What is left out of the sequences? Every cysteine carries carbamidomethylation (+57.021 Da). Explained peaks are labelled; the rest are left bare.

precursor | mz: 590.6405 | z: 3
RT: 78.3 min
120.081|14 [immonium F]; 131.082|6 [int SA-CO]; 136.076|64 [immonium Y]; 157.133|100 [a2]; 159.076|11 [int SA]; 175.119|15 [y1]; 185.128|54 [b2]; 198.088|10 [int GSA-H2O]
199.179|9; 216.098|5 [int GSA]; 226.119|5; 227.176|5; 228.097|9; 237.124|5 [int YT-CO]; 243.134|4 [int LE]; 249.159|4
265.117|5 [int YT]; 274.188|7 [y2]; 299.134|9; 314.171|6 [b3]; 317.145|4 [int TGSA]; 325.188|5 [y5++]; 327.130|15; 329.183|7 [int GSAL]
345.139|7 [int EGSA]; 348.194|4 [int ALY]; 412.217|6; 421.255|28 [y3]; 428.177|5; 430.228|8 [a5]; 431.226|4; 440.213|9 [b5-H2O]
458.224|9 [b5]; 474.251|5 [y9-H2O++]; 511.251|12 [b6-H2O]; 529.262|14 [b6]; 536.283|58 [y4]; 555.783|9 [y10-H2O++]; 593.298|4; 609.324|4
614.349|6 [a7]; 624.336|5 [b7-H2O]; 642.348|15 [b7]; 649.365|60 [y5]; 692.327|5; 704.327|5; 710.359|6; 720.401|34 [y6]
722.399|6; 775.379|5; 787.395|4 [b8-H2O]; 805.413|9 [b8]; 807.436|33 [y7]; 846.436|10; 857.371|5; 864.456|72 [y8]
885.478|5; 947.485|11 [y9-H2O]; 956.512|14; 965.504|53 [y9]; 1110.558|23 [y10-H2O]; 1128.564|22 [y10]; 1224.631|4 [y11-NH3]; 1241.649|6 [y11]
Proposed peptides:
1. ALEGSALYTGSALDFVR (prob. 99%)
Molecular formula: C79H124N20O26 | Theoretical neutral mass: 1768.8996 Da | Mass error: +0.1 ppm | Matched intensity: 86% | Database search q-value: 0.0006 | Order taken from the database: A1-L2, G4-S5

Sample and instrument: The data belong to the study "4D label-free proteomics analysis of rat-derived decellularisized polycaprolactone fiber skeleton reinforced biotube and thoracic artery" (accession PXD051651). The sample was obtained from Rattus norvegicus. Experimental condition: material: decellularized polycaprolactone fiber reinforced biotube. Digestion of the proteins employed trypsin. Setup: Orbitrap Fusion, HCD.